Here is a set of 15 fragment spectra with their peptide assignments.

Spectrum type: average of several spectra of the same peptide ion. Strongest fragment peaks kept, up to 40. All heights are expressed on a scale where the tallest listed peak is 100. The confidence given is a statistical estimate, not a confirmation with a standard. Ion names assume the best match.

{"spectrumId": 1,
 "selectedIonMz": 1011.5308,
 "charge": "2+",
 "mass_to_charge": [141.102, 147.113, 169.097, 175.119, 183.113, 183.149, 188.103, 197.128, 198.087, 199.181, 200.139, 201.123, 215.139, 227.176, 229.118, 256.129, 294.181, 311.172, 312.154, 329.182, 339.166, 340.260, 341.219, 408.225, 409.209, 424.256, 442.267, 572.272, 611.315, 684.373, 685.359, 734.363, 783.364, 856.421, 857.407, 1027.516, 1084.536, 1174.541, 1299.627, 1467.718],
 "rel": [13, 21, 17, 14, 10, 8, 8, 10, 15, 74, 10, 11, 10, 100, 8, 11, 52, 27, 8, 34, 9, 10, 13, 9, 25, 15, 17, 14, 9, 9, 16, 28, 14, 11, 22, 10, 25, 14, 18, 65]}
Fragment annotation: 147.113 (y1); 294.181 (y2); 409.209 (y3); 572.272 (y4); 685.359 (y5); 857.407 (y7); 1027.516 (y9); 1084.536 (y10); 1299.627 (y12); 1467.718 (y14); 734.363 (y14 2+); 227.176 (b2); 340.260 (b3); 783.364 (y6-NH3); 199.181 (a2); 141.102 (int PA-CO); 169.097 (int PA); 201.123 (int DL-CO); 229.118 (int DL); 256.129 (int PAS); 311.172 (int INT-H2O); 329.182 (int INT); 341.219 (int LIN); 442.267 (int LINT)
Best match: ILINTPASQGGIGDLYN(deam)FK
Reliability: 99%
Molecular formula: C92H144N22O29

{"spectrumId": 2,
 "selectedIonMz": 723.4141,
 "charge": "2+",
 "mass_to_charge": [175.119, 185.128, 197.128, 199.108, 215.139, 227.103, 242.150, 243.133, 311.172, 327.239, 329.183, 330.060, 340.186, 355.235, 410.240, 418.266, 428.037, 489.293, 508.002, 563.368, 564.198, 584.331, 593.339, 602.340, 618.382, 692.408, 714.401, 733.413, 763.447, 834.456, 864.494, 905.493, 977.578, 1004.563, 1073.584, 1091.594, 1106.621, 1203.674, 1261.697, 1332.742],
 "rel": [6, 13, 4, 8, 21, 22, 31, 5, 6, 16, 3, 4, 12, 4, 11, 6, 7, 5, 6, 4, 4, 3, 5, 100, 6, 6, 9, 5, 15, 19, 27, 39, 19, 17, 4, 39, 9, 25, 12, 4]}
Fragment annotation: 418.266 (y4); 618.382 (y6); 733.413 (y7); 834.456 (y8); 905.493 (y9); 1004.563 (y10); 1091.594 (y11); 1261.697 (y13); 1332.742 (y14); 185.128 (b2); 242.150 (b3); 355.235 (b4); 1073.584 (y11-H2O); 327.239 (a4); 714.401 (precursor-H2O 2+); 329.183 (int AGLS)
Best match: IAGLSVATDSLSAIK
Reliability: 99%
Molecular formula: C63H112N16O22

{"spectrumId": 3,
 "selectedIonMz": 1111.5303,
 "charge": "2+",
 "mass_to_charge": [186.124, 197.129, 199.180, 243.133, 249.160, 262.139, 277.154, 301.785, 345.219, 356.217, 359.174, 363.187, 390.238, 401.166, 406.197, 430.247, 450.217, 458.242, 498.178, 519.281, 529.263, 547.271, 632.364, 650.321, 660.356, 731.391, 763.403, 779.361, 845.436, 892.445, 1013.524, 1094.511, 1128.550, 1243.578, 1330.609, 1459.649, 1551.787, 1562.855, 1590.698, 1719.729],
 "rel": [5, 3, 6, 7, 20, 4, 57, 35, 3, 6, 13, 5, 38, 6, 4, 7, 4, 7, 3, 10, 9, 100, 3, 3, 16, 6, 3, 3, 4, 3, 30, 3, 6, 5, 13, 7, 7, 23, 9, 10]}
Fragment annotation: 262.139 (y2); 363.187 (y3); 450.217 (y4); 547.271 (y5); 660.356 (y6); 731.391 (y7); 845.436 (y8); 1013.524 (y10); 1128.550 (y11); 1243.578 (y12); 1330.609 (y13); 1459.649 (y14); 1590.698 (y15); 1719.729 (y16); 277.154 (b2); 390.238 (b3); 632.364 (b5); 763.403 (b6); 892.445 (b7); 1094.511 (b9); 529.263 (y5-H2O); 249.160 (a2); 243.133 (int IE); 356.217 (int LIE); 401.166 (int PSTD); 519.281 (int YLIE)
Best match: IYLIEMESDDPANALPSTDK
Reliability: 99%
Molecular formula: C96H152N22O36S

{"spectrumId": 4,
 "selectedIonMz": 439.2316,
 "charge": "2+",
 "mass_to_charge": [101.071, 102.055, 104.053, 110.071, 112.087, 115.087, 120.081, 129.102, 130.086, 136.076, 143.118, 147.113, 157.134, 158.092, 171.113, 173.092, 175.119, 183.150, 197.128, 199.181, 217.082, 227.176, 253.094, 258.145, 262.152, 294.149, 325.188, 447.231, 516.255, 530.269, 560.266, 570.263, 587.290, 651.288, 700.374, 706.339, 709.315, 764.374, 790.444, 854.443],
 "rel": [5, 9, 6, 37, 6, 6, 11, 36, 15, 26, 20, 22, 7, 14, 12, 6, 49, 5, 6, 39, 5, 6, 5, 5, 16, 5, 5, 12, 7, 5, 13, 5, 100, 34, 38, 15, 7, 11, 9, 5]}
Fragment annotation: 175.119 (y1); 447.231 (y4); 651.288 (y6); 764.374 (y7); 227.176 (b2); 158.092 (y1-NH3); 530.269 (y5-CH4SO); 587.290 (y6-CH4SO); 700.374 (y7-CH4SO); 199.181 (a2); 104.053 (Imm-M); 112.087 (Imm-R-NH3)
Best match: ILGM(ox)NSAR
Reliability: 99%
Molecular formula: C35H64N12O12S

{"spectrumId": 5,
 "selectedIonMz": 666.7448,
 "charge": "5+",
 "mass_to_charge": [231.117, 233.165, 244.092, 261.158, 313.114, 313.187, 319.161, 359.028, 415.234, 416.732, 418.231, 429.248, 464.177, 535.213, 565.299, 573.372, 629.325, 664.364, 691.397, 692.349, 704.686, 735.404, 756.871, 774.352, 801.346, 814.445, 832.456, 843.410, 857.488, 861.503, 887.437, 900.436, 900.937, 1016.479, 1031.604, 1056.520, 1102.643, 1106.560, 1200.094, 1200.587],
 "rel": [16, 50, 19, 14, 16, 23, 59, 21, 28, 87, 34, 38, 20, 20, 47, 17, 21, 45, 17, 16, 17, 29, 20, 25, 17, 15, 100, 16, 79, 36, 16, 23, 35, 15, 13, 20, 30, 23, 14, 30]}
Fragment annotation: 319.161 (y3); 418.231 (y4); 565.299 (y5); 664.364 (y6); 735.404 (y7); 832.456 (y8); 416.732 (y8 2+); 692.349 (b13 2+); 756.871 (b14 2+); 1056.520 (b19 2+); 704.686 (b19 3+); 1200.094 (b22 2+); 231.117 (int VM); 244.092 (int NE); 415.234 (int PAVF); 629.325 (int PAVFVN(deam)); 1200.587 (b22 2+ 13C)
Best match: IKHTAIDGGTFQNEITDRNVMGVPAVFVN(deam)GK
Reliability: 90%
Molecular formula: C146H233N41O46S

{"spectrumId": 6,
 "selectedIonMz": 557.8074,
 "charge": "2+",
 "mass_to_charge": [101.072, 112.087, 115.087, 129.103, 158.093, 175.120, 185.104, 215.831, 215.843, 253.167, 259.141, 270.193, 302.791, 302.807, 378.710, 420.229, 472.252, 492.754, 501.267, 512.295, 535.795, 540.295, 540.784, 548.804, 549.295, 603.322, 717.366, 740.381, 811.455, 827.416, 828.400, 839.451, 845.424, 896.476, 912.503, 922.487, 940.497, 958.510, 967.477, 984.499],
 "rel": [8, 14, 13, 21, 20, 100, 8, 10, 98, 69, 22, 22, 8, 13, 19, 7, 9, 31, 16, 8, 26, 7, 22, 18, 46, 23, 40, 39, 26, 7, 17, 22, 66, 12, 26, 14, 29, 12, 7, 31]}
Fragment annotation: 175.120 (y1); 603.322 (y6); 717.366 (y7); 845.424 (y8); 501.267 (y9 2+); 270.193 (b2); 512.295 (b4); 740.381 (b7); 839.451 (b8); 420.229 (b8 2+); 940.497 (b9); 158.093 (y1-NH3); 259.141 (y2-NH3); 472.252 (y4-NH3); 827.416 (y8-H2O); 828.400 (y8-NH3); 984.499 (y9-NH3); 492.754 (y9-NH3 2+); 253.167 (b2-NH3); 922.487 (b9-H2O); 811.455 (a8); 912.503 (a9); 548.804 (precursor-H2O 2+); 549.295 (precursor-NH3 2+); 101.072 (Imm-Q); 112.087 (Imm-R-NH3)
Best match: IRQNGGNVTR
Reliability: 99%
Molecular formula: C44H79N19O15

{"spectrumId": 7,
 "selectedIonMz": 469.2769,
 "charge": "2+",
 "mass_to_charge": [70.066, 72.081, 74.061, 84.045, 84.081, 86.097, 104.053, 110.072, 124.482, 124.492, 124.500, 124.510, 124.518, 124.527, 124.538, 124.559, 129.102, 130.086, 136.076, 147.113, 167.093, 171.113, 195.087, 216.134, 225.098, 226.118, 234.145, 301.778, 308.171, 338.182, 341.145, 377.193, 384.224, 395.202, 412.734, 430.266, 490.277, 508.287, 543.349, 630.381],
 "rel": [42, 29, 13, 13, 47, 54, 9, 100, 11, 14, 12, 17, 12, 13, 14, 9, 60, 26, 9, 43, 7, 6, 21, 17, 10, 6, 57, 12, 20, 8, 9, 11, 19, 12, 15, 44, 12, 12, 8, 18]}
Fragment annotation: 147.113 (y1); 234.145 (y2); 430.266 (y4); 543.349 (y5); 630.381 (y6); 384.224 (y7 2+); 412.734 (y8 2+); 171.113 (b2); 308.171 (b3); 395.202 (b4); 508.287 (b5); 129.102 (y1-H2O); 130.086 (y1-NH3); 216.134 (y2-H2O); 377.193 (b4-H2O); 490.277 (b5-H2O); 167.093 (int GH-CO); 195.087 (int GH); 225.098 (int HS); 338.182 (int HSI); 70.066 (Imm-P); 72.081 (Imm-V); 84.081 (Imm-K-NH3); 86.097 (Imm-L/I); 110.072 (Imm-H)
Best match: IGHSIPVSK
Reliability: 99%
Molecular formula: C42H72N12O12

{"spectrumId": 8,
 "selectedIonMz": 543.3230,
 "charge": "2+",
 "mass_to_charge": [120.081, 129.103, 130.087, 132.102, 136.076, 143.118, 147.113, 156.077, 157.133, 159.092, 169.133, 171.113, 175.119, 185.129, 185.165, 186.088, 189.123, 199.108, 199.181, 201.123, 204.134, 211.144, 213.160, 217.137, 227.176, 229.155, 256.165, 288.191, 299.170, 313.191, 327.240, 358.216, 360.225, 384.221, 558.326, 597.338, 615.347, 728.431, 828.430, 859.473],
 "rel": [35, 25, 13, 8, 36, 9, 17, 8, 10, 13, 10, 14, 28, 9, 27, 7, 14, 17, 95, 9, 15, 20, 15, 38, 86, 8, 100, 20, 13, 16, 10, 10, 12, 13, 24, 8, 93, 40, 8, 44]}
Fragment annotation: 147.113 (y1); 204.134 (y2); 360.225 (y4); 558.326 (y6); 615.347 (y7); 728.431 (y8); 859.473 (y9); 227.176 (b2); 358.216 (b3); 129.103 (y1-H2O); 130.087 (y1-NH3); 597.338 (y7-H2O); 299.170 (y7-H2O 2+); 199.181 (a2); 143.118 (int IG-CO); 171.113 (int IG); 199.108 (int PT)
Best match: ILMIGPTGVGK
Reliability: 99%
Molecular formula: C49H88N12O13S

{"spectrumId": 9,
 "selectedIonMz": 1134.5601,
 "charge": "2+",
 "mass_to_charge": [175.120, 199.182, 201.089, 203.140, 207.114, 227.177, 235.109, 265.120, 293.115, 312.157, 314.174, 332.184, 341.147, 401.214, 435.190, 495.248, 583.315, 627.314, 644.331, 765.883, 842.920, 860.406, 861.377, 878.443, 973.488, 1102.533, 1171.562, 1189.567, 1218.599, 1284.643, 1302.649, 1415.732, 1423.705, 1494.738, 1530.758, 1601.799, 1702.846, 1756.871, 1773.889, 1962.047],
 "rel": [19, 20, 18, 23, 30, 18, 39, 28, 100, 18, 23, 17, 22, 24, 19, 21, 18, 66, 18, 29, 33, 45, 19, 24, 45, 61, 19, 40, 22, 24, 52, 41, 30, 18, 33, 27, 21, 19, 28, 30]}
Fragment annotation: 203.140 (y2); 332.184 (y3); 495.248 (y4); 644.331 (b6); 860.406 (b8); 973.488 (b9); 1102.533 (b10); 1189.567 (b11); 1302.649 (b12); 1415.732 (b13); 1530.758 (b14); 765.883 (b14 2+); 1601.799 (b15); 1702.846 (b16); 1773.889 (b17); 314.174 (y3-H2O); 1171.562 (b11-H2O); 1284.643 (b12-H2O); 842.920 (b16-H2O 2+); 1756.871 (b17-NH3); 878.443 (b17-H2O 2+); 199.182 (int LL-CO); 201.089 (int EA); 207.114 (int AY-CO); 227.177 (int LL); 235.109 (int AY); 265.120 (int YE-CO); 293.115 (int YE); 435.190 (int AYEA)
Best match: IKASDESELESLLDATAYEAL
Reliability: 99%
Molecular formula: C98H158N22O39

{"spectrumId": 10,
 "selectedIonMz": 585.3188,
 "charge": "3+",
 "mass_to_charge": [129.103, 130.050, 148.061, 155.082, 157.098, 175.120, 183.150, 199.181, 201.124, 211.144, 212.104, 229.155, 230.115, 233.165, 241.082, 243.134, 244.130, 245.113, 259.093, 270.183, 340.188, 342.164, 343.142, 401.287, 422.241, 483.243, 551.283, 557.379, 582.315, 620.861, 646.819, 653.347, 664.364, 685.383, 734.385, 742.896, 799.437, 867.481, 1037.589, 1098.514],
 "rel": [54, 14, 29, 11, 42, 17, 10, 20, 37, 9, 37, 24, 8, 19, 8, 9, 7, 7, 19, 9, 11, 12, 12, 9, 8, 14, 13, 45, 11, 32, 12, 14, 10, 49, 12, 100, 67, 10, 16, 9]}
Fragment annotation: 175.120 (y1); 483.243 (y4); 582.315 (y5); 653.347 (y6); 867.481 (y8); 1037.589 (y10); 233.165 (a2)
Best match: IFPN(deam)MIGLTIAVHNGR
Reliability: 90%
Molecular formula: C79H128N22O21S

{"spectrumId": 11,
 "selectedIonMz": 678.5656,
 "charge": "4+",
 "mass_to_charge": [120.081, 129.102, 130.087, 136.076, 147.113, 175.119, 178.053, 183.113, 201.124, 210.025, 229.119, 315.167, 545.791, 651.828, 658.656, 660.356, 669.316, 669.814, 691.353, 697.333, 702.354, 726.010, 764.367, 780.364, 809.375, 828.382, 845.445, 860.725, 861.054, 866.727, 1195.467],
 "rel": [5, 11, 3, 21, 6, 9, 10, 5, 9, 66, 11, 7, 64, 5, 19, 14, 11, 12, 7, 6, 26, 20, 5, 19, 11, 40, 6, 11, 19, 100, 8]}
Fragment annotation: 175.119 (y1); 764.367 (y6); 545.791 (y9 2+); 651.828 (y11 2+); 702.354 (y12 2+); 658.656 (y17 3+); 726.010 (y19 3+); 780.364 (y20 3+); 809.375 (y21 3+); 828.382 (y22 3+); 866.727 (y23 3+); 229.119 (b2); 201.124 (a2); 136.076 (Imm-Y)
Best match: IN(deam)GSYSDQGNRDTPDGRLPNTNYR
Reliability: 90%
Molecular formula: C111H171N37O43

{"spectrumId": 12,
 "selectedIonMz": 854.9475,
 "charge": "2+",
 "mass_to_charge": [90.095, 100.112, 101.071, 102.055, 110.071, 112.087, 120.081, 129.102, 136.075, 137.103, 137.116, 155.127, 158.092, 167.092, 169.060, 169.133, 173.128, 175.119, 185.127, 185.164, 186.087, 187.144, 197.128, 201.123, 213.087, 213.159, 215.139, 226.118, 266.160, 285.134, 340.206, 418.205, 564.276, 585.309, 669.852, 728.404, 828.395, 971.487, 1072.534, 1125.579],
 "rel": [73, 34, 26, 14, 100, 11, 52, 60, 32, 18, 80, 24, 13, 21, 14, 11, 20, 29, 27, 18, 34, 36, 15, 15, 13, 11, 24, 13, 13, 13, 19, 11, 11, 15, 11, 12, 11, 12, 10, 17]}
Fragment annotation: 175.119 (y1); 728.404 (y8); 1125.579 (y11); 669.852 (y13 2+); 185.127 (b2); 158.092 (y1-NH3); 102.055 (Imm-E); 112.087 (Imm-R-NH3)
Best match: IAGEGRPWNPGAITGGR
Reliability: 90%
Molecular formula: C74H117N25O22

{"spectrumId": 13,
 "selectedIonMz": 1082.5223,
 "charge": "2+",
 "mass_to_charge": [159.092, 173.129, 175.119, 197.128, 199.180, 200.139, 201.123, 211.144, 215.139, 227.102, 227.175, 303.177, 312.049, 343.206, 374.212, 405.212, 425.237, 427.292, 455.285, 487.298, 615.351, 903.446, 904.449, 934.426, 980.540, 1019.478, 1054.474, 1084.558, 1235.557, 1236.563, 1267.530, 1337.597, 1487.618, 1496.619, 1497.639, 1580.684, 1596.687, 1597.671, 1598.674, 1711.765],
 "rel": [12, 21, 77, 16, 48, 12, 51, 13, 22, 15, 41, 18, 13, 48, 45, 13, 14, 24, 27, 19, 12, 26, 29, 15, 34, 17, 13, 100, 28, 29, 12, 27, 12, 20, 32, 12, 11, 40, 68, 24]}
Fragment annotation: 175.119 (y1); 303.177 (y2); 374.212 (y3); 487.298 (y4); 615.351 (y5); 903.446 (y7); 1596.687 (y13); 227.175 (b2); 455.285 (b4); 199.180 (a2); 427.292 (a4); 904.449 (y7 13C)
Best match: ILDLLTC(cam)TSEN(deam)C(cam)QQLAQR
Reliability: 99%
Molecular formula: C88H150N26O33S2

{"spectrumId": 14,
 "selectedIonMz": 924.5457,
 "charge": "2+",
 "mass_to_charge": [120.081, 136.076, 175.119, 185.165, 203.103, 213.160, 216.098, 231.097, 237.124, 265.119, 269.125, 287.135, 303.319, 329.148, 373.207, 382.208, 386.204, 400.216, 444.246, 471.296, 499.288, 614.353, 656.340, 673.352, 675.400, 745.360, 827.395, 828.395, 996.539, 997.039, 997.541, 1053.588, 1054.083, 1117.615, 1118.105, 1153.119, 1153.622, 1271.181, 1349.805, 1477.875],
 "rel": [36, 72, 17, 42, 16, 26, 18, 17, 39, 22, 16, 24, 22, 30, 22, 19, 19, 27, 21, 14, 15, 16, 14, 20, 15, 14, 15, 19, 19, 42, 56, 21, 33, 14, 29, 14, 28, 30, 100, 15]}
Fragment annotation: 373.207 (y3); 444.246 (y4); 614.353 (y6); 1349.805 (y13); 675.400 (y13 2+); 1477.875 (y15); 213.160 (b2); 499.288 (b6); 185.165 (a2); 471.296 (a6); 216.098 (int SAG); 287.135 (int SAGA)
Best match: IVSAGAPADLLLLAVAPEK
Reliability: 90%
Molecular formula: C85H146N20O25

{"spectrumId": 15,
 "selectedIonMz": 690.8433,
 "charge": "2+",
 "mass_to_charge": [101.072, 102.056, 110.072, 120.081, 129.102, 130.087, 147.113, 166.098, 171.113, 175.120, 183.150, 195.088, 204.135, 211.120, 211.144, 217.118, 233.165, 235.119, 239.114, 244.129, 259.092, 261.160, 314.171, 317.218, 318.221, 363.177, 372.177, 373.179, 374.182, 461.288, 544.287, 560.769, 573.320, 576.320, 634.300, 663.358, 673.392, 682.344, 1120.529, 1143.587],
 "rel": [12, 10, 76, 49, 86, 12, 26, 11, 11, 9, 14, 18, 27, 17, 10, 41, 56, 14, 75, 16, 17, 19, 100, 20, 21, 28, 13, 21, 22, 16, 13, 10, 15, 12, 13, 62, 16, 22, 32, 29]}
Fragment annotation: 147.113 (y1); 461.288 (y3); 576.320 (y4); 1120.529 (y9); 560.769 (y9 2+); 634.300 (y10 2+); 261.160 (b2); 129.102 (y1-H2O); 130.087 (y1-NH3); 233.165 (a2); 102.056 (Imm-E); 120.081 (Imm-F)
Best match: IFSEDNVDWKK
Reliability: 99%
Molecular formula: C63H93N15O20

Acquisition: The sample was taken from Escherichia coli. Peptides were fragmented with HCD.